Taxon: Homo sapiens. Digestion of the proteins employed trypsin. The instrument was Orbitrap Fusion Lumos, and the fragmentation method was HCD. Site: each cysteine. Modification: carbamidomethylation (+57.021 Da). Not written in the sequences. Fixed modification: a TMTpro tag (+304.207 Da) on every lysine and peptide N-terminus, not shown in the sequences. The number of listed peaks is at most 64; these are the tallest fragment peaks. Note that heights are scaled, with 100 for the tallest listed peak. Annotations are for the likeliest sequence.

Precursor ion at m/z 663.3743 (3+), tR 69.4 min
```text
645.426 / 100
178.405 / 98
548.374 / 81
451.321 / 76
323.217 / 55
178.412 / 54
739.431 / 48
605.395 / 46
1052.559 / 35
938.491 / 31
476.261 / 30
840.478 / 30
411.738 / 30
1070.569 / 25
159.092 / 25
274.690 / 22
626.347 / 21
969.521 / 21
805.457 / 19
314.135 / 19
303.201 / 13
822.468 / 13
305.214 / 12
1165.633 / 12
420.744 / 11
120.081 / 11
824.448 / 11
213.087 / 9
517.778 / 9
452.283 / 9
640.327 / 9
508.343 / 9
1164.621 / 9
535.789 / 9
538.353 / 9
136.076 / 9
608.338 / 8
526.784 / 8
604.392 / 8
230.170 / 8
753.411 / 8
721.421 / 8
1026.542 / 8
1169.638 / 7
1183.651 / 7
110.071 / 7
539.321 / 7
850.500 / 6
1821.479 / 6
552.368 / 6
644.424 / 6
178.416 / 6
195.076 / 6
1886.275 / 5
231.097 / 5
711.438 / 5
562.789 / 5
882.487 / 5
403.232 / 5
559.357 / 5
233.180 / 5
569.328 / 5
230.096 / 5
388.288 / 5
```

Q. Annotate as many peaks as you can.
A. y1 +K = 451.321 | y2 +P = 548.374 | y2^2 = 274.690 | y3 +P = 645.426 | y3^2 = 323.217 | y4 +C = 805.457 | y4^2 = 403.232 | b1 +F = 452.283 | b2 +S = 539.321 | b3 +S = 626.347 | b4 +L = 739.431 | b5 +T = 840.478 | b6 +E = 969.521 | b7 +T = 1070.569 | b8 +L = 1183.651 | b3-18 = 608.338 | b4-18 = 721.421 | b5-18 = 822.468 | b7-18 = 1052.559 | b8-18 = 1165.633 | a4 = 711.438 | int TE-18 = 213.087 | int TE = 231.097 | immonium F = 120.081 | intact tag = 305.214

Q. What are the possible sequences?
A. FSSLTETLCPPK
Assignment confidence: near certain, 99%